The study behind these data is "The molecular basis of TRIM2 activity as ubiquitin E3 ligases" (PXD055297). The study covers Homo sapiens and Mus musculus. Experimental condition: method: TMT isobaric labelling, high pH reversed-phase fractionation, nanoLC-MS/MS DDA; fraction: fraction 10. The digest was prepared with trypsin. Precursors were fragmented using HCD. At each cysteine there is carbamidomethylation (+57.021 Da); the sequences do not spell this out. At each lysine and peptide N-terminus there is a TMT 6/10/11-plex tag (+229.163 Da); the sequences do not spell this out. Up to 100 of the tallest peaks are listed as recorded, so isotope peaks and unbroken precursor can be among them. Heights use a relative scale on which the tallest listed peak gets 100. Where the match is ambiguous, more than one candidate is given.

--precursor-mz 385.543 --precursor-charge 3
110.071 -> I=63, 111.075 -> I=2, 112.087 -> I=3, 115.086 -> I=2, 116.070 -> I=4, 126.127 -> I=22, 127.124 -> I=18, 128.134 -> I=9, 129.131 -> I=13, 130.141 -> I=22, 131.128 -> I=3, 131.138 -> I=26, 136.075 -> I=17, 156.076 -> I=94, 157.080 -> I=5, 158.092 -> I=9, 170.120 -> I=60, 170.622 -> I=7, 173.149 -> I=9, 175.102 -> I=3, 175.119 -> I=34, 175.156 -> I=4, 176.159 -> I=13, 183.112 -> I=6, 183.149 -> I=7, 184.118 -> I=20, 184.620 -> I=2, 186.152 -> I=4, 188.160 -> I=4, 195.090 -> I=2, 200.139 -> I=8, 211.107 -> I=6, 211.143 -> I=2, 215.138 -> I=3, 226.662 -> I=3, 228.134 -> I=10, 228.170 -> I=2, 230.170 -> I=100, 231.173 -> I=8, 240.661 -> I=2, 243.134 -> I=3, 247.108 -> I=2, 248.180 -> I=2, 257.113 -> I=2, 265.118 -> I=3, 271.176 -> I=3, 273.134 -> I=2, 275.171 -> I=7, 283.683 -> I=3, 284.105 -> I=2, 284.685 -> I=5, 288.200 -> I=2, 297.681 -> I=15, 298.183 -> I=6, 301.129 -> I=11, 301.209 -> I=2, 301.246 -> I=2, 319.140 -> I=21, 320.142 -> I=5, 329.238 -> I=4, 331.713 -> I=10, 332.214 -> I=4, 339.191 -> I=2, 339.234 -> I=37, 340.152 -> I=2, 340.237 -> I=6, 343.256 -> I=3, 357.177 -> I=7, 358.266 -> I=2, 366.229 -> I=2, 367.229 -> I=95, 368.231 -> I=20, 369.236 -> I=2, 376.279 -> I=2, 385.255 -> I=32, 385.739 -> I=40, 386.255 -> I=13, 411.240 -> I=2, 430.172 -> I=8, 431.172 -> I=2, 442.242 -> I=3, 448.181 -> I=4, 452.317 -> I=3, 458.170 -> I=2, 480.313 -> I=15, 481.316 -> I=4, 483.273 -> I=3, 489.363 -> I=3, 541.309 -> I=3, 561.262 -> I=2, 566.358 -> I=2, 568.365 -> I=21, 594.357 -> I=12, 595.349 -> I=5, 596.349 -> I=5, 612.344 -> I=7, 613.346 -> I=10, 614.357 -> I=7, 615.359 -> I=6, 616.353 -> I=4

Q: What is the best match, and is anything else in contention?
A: HLNLEYH (high, 95%)

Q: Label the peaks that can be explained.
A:
y1 +H: 156.08
y2 +Y: 319.14
y3 +E: 448.18
y4 +L: 561.26
b1 +H: 367.23
b1(2+): 184.12
b2 +L: 480.31
b2(2+): 240.66
b3 +N: 594.36
b3(2+): 297.68
y2-H2O: 301.13
y3-H2O: 430.17
a1: 339.23
a2: 452.32
a3: 566.36
int LN-CO: 200.14
int LE-CO: 215.14
int LN: 228.13
int LE: 243.13
int NLE: 357.18
immonium H: 110.07
immonium Y: 136.08
tag ion: 230.17
tag reporter: 126.13
tag reporter: 127.12
tag reporter: 128.13
tag reporter: 129.13
tag reporter: 130.14
tag reporter: 131.14
immonium H isotope: 111.08
y1 isotope: 157.08
b1(2+) isotope: 184.62
tag ion isotope: 231.17
b3(2+) isotope: 298.18
y2 isotope: 320.14
a1 isotope: 340.24
b1 isotope: 368.23
b1 2nd isotope: 369.24
y3-H2O isotope: 431.17
b2 isotope: 481.32